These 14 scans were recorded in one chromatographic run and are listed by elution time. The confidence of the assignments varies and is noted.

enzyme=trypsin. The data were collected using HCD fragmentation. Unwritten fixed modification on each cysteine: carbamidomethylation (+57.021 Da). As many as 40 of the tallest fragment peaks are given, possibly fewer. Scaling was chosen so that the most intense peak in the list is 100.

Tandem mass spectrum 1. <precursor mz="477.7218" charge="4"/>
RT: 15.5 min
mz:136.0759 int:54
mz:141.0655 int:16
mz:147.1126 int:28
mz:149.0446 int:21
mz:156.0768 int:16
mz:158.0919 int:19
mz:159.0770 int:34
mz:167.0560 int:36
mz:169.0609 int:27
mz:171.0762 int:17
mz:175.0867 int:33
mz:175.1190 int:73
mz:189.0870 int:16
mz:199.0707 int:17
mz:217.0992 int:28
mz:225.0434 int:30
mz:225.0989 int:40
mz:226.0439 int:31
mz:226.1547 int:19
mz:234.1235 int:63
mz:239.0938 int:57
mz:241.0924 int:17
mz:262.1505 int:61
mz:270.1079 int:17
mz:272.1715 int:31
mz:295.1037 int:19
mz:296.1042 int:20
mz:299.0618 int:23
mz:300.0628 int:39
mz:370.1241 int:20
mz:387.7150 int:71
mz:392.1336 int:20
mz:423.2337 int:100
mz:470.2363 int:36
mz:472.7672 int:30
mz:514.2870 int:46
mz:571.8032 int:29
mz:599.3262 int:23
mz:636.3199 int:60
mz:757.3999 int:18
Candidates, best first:
1) NFSSHEDM[+15.9949]VAGTSTRPR | 0.90
Annotated peaks:
158.0919 → y_1-NH3
175.1190 → y_1
234.1235 → a_2
272.1715 → y_2
387.7150 → y_7²⁺
423.2337 → y_8²⁺
472.7672 → y_9²⁺
599.3262 → y_5-NH3
757.3999 → y_7-NH3

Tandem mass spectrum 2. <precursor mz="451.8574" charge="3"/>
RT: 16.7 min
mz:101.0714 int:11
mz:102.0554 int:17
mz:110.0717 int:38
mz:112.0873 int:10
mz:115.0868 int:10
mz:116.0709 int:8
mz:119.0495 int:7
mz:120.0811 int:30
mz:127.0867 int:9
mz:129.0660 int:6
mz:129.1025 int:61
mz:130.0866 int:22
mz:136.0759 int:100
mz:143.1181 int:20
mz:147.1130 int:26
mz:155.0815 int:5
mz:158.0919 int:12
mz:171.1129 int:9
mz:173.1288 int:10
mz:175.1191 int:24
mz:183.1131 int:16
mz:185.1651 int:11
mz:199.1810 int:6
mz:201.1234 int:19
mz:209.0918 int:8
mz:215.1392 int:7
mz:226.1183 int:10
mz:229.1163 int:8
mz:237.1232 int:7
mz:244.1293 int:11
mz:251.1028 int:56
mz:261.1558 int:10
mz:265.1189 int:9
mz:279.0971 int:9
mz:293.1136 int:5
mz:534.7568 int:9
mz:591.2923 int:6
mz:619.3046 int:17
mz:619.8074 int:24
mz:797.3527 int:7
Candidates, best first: unassigned

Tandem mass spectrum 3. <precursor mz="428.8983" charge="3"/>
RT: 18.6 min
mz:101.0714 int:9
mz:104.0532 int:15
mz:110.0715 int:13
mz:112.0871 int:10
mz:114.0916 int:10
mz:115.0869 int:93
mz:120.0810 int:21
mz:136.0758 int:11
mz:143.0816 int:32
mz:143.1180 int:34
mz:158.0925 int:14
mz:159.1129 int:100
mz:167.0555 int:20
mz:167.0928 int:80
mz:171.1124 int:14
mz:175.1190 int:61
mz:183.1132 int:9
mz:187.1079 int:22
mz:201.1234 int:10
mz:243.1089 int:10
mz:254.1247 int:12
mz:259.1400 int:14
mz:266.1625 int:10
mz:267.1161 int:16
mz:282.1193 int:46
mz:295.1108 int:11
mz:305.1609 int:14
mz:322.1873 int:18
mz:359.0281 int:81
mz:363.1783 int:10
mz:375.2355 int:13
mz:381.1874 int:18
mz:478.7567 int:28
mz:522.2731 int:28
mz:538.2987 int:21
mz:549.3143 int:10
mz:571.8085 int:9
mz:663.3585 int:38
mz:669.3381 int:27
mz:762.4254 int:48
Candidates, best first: no peptide assigned

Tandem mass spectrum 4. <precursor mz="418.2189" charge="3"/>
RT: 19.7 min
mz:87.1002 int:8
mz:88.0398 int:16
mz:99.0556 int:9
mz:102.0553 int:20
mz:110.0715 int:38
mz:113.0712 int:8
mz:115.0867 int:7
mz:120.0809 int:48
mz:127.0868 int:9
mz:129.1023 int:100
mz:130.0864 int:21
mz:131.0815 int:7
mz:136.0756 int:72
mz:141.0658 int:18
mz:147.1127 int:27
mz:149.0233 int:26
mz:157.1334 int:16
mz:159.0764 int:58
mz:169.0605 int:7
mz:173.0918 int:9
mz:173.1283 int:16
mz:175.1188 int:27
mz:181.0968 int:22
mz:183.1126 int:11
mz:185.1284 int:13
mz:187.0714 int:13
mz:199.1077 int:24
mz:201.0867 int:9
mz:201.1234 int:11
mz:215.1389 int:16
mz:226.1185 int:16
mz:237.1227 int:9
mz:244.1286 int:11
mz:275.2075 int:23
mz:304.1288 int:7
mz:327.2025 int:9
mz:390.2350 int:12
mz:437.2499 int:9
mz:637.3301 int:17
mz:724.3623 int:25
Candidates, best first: unknown

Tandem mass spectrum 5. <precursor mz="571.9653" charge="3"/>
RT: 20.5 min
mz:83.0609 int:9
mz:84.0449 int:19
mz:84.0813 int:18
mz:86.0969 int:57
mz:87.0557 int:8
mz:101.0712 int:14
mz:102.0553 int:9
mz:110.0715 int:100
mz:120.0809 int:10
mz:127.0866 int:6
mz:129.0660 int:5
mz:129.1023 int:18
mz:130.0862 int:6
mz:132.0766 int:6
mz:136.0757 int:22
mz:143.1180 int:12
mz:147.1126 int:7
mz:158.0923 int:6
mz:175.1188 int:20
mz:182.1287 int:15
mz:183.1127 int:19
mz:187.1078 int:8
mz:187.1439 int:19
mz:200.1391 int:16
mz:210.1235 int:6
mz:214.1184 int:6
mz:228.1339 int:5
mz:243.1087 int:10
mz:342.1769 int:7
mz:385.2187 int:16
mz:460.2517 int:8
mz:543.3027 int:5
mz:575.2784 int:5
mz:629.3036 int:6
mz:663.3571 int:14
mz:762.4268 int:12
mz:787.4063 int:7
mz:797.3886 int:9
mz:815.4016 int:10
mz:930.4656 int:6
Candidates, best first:
1) TNDRAAVSHVNQVFR | 0.90
Annotated peaks:
84.0449 → imm Q-NH3
87.0557 → imm N
101.0712 → imm Q
110.0715 → imm H
120.0809 → imm F
158.0923 → y_1-NH3
175.1188 → y_1
342.1769 → VNQ internal
543.3027 → y_9²⁺
629.3036 → b_6
663.3571 → y_5
762.4268 → y_6
787.4063 → a_8
797.3886 → b_8-H2O
815.4016 → b_8

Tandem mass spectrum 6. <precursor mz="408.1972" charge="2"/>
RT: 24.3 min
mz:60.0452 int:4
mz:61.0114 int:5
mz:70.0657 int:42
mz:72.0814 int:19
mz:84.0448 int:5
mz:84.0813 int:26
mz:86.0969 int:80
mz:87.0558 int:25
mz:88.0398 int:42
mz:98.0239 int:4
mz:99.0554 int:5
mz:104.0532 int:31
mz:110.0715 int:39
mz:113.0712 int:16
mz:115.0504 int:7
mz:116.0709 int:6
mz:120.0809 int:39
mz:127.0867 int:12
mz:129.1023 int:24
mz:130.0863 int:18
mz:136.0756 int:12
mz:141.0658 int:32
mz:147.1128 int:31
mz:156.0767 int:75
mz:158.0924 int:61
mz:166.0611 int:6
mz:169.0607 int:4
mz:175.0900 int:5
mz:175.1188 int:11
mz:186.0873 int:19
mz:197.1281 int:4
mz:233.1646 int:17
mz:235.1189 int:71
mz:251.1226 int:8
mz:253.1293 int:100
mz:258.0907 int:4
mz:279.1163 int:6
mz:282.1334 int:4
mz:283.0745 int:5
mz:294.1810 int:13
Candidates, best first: not identified

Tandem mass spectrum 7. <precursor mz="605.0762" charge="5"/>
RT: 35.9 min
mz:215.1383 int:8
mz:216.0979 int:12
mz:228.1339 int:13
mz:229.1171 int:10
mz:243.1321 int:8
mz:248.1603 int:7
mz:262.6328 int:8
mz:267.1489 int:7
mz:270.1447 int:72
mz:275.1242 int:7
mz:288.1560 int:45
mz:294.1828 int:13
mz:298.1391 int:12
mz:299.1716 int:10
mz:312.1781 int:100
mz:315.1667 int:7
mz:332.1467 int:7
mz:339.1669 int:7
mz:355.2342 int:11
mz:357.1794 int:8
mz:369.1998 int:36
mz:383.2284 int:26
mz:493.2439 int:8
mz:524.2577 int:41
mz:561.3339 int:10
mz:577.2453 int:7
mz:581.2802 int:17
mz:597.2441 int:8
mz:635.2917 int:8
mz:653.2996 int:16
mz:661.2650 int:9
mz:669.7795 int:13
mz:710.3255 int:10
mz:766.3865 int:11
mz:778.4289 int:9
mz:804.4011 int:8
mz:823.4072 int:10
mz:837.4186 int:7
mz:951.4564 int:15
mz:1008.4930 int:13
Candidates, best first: unassigned

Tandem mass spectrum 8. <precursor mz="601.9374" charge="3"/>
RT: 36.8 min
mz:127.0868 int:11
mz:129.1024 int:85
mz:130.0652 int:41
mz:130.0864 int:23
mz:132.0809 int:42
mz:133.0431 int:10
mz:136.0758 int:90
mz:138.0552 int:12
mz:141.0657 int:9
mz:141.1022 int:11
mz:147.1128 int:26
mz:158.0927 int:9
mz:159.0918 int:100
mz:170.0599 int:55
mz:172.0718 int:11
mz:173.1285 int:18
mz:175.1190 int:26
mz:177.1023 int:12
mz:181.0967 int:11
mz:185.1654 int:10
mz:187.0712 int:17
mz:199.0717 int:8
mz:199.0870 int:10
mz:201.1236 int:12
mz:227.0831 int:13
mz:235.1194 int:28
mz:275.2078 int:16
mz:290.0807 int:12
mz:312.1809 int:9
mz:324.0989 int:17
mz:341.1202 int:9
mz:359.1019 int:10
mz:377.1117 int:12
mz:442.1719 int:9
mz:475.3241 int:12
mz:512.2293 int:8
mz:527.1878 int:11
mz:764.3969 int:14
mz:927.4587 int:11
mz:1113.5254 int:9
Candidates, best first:
1) WGNEGFGEYCESLKK | 0.90
Annotated peaks:
129.1024 → y_1-H2O
130.0864 → y_1-NH3
133.0431 → imm C(cam)
136.0758 → imm Y
147.1128 → y_1
159.0918 → imm W
275.2078 → y_2
341.1202 → b_3-NH3
359.1019 → CES-H2O internal
377.1117 → CES internal
475.3241 → y_4
527.1878 → b_5-NH3
764.3969 → y_6
927.4587 → y_7
1113.5254 → y_9

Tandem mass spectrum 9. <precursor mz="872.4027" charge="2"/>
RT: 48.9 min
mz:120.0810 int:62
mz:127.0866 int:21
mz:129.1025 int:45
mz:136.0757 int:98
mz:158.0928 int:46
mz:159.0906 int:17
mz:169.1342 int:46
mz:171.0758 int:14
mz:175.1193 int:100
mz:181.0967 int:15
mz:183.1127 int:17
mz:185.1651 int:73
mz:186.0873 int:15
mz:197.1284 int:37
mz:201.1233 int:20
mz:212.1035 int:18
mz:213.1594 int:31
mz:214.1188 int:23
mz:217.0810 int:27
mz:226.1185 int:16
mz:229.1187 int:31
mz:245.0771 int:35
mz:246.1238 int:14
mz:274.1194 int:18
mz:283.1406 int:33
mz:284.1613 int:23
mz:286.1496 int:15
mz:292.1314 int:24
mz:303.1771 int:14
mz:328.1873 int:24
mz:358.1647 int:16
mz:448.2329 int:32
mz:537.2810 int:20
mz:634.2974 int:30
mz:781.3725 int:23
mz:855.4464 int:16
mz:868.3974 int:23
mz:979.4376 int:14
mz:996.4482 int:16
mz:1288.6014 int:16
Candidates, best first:
1) VLDEYQQSFGESWR | 0.99
Annotated peaks:
120.0810 → imm F
136.0757 → imm Y
158.0928 → y_1-NH3
159.0906 → imm W
175.1193 → y_1
185.1651 → a_2
201.1233 → LD-CO internal
213.1594 → b_2
217.0810 → ES internal
229.1187 → LD internal
245.0771 → DE internal
246.1238 → SW-CO internal
274.1194 → SW internal
292.1314 → YQ internal
328.1873 → b_3
358.1647 → LDE internal
448.2329 → y_3
634.2974 → y_5
781.3725 → y_6
868.3974 → y_7
979.4376 → y_8-NH3
996.4482 → y_8

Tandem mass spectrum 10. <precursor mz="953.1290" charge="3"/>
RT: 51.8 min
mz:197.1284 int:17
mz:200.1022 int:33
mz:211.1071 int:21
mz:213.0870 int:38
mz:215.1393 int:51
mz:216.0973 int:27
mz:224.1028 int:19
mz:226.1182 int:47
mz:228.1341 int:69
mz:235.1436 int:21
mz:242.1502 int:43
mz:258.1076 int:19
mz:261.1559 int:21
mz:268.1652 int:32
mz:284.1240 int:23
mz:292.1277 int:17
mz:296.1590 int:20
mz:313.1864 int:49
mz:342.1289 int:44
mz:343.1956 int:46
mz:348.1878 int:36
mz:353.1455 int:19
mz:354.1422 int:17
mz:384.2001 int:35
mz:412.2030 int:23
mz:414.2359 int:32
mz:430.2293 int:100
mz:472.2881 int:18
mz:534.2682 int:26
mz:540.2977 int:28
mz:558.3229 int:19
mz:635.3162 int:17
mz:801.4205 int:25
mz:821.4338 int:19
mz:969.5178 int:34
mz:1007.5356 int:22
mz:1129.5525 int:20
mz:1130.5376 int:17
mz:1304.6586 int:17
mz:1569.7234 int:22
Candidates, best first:
1) TLQALQYVQENPDEVCPAGWKPGEK | 0.90
Annotated peaks:
197.1284 → b_2-H2O
215.1393 → b_2
226.1182 → PAG internal
284.1240 → PGE internal
313.1864 → LQA internal
342.1289 → PDE internal
343.1956 → b_3
414.2359 → b_4
430.2293 → y_4
558.3229 → y_5
801.4205 → y_7
969.5178 → y_9
1129.5525 → y_10
1569.7234 → y_14

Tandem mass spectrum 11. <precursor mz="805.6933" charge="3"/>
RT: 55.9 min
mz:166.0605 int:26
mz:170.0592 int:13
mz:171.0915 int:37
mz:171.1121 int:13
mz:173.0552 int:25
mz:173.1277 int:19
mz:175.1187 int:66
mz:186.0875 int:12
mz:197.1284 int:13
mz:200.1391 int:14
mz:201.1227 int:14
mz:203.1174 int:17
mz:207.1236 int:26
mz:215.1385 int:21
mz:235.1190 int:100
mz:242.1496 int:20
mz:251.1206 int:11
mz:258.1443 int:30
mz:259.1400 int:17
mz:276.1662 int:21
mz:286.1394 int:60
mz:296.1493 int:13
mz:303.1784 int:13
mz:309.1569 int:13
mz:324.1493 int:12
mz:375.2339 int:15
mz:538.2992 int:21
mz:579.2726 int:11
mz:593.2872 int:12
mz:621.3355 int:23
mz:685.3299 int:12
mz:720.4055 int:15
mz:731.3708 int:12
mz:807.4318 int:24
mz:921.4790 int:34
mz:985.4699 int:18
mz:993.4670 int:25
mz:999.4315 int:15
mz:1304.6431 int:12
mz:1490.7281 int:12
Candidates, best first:
1) DGIFMPHWNM[+15.9949]NANSVM[+15.9949]YVTR | 0.55
2) DGIFM[+15.9949]PHWNMNANSVM[+15.9949]YVTR | 0.30
Annotated peaks for the first candidate:
173.0552 → b_2
175.1187 → y_1
258.1443 → a_3
259.1400 → y_2-NH3
276.1662 → y_2
286.1394 → b_3
375.2339 → y_3
538.2992 → y_4
621.3355 → y_5-CH4SO
685.3299 → y_5
720.4055 → y_6-CH4SO
807.4318 → y_7-CH4SO
921.4790 → y_8-CH4SO
985.4699 → y_8

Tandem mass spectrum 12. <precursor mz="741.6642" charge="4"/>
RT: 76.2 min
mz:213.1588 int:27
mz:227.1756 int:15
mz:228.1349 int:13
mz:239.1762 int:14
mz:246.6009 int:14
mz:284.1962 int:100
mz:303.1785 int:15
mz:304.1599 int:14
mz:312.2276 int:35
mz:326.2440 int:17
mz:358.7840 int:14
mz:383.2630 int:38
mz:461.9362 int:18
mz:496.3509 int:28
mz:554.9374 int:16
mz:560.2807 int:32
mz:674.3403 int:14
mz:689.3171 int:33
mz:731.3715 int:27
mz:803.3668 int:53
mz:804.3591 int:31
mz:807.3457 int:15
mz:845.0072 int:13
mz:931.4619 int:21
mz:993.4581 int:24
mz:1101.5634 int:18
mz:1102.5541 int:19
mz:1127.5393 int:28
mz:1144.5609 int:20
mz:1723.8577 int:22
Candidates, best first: no confident match

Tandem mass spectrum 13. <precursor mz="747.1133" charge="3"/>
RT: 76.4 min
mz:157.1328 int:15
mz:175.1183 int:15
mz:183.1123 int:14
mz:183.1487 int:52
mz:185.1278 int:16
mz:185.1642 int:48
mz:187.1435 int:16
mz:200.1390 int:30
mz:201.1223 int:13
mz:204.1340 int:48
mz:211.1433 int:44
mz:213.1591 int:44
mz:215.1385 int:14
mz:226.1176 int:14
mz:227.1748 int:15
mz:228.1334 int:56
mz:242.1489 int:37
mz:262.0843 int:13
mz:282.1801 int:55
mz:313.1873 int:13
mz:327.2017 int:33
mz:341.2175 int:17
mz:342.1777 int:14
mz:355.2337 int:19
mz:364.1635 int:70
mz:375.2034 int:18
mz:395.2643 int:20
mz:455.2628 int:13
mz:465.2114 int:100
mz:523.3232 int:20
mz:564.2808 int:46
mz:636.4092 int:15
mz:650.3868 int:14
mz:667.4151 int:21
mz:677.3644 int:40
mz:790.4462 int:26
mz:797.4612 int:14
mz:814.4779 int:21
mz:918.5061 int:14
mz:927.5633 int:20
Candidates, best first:
1) VLNLNIFLPLALQLLVTCGK | 0.99
Annotated peaks:
157.1328 → LA-CO internal
183.1123 → VT-H2O internal
183.1487 → LP-CO internal
185.1278 → LA internal
185.1642 → a_2
200.1390 → LN-CO internal
201.1223 → VT internal
204.1340 → y_2
211.1433 → LP internal
213.1591 → b_2
227.1748 → LL internal
228.1334 → LN internal
242.1489 → LQ internal
262.0843 → TC internal
282.1801 → PLA internal
313.1873 → ALQ internal
327.2017 → b_3
341.2175 → LNL internal
342.1777 → NLN internal
355.2337 → LQL internal
364.1635 → y_3
375.2034 → NIF internal
395.2643 → LPLA internal
455.2628 → LNLN internal
465.2114 → y_4
523.3232 → PLALQ internal
564.2808 → y_5
636.4092 → PLALQL internal
650.3868 → b_6-NH3
667.4151 → b_6
677.3644 → y_6
790.4462 → y_7
797.4612 → b_7-NH3
814.4779 → b_7
918.5061 → y_8
927.5633 → b_8

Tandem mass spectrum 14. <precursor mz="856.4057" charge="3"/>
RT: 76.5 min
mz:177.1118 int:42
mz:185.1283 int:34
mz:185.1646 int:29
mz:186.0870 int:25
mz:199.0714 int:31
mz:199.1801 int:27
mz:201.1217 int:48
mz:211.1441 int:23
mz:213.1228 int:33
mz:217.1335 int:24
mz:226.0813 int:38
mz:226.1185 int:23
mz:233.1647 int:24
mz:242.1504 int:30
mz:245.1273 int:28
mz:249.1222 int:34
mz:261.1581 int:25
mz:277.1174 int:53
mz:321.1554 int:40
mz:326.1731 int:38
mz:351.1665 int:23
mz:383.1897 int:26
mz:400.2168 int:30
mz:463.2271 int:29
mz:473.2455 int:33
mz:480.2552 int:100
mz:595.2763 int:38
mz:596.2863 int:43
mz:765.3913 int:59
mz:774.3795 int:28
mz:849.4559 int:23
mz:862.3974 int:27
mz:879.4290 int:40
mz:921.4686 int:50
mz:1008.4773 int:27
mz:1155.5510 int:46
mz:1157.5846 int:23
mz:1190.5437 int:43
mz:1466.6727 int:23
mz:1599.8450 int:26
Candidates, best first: no reliable match